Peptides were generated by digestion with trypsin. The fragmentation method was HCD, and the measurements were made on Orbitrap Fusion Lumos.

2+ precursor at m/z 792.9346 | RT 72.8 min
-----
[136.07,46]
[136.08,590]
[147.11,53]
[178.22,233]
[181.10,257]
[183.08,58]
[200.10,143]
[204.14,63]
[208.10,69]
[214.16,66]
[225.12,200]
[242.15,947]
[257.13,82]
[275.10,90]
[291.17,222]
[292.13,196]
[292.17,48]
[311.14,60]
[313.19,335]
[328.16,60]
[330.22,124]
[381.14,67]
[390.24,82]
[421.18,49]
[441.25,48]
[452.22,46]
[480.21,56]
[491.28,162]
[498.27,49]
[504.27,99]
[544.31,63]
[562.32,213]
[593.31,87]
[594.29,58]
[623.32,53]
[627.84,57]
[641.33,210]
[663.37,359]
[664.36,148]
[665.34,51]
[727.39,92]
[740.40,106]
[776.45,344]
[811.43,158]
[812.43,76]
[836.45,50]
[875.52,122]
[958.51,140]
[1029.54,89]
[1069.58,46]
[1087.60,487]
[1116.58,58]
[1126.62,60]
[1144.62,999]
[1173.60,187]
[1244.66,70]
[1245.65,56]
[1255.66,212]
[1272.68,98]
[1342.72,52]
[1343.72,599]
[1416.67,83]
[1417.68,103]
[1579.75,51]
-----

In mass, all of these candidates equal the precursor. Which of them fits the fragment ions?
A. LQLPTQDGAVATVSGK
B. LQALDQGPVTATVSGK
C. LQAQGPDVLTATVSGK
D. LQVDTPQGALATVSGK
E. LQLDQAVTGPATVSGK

Candidate C: LQAQGPDVLTATVSGK.

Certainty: 0.99
Fragment assignments: y1 = 147.11 | y2 = 204.14 | y3 = 291.17 | y4 = 390.24 | y5 = 491.28 | y6 = 562.32 | y7 = 663.37 | y8 = 776.45 | y9 = 875.52 | y11 = 1087.60 | y12 = 1144.62 | y13 = 1272.68 | y14 = 1343.72 | b2 = 242.15 | b3 = 313.19 | b4 = 441.25 | b5 = 498.27 | y12-H2O = 1126.62 | y13-NH3 = 1255.66 | y13-H2O²⁺ = 627.84 | y15-H2O²⁺ = 727.39 | b2-NH3 = 225.12 | a2 = 214.16 | int QA = 200.10 | int AQG = 257.13 | int QAQ = 328.16
Likely interfering peptide: YQEDTC(cam)YGDAGSAFAVHDLEK (3+), giving b2 = 292.13 | b3 = 421.18 | y4 = 504.27 | y5 = 641.33 | y6 = 740.40 | y7 = 811.43 | y8 = 958.51 | y9 = 1029.54 | y11 = 1173.60 | y14 = 1416.67 | y15 = 1579.75